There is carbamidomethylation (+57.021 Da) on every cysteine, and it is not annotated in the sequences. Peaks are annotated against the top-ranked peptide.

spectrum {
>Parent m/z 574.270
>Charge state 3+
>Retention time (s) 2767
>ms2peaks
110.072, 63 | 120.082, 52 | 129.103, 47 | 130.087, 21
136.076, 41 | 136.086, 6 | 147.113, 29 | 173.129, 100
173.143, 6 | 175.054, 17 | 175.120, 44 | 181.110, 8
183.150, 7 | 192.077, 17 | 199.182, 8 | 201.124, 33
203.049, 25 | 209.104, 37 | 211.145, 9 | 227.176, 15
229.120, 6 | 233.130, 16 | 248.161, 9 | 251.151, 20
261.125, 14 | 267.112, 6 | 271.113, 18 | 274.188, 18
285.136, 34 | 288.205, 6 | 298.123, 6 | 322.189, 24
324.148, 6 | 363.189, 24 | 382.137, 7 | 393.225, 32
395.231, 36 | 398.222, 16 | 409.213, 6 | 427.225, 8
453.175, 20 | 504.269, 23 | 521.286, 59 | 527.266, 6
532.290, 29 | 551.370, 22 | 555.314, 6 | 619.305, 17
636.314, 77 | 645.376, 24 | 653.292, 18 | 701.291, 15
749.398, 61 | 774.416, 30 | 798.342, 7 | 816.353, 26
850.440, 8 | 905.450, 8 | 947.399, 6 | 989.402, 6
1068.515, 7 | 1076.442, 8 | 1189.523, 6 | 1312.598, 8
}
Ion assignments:
ion	m/z
imm(H)	110.072
imm(F)	120.082
y1-H2O	129.103
y1-NH3	130.087
imm(Y)	136.076
y1	147.113
a2	173.129
AH-CO internal	181.110
b2	201.124
AH internal	209.104
y2	248.161
LH internal	251.151
HE internal	267.112
HF internal	285.136
HED internal	382.137
y3	395.231
LHF internal	398.222
AHED internal	453.175
ELHF internal	527.266
y4	532.290
y5	645.376
b6	653.292
y6	774.416
b7-H2O	798.342
b7	816.353
y7	905.450
b8	947.399
y8	1068.515
b9	1076.442
b10	1189.523
y10	1312.598
ID: TVAHEDYMELHFTK
Posterior probability: 90%
Chemical formula: C77H113N19O24S
Monoisotopic mass: 1719.7927 Da
Explained intensity: 55%
Bonds covered: 10 of 13
Species: Homo sapiens
Neutral mass: 1719.788 Da

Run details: The sample was obtained from Homo sapiens. Dissociation method: HCD.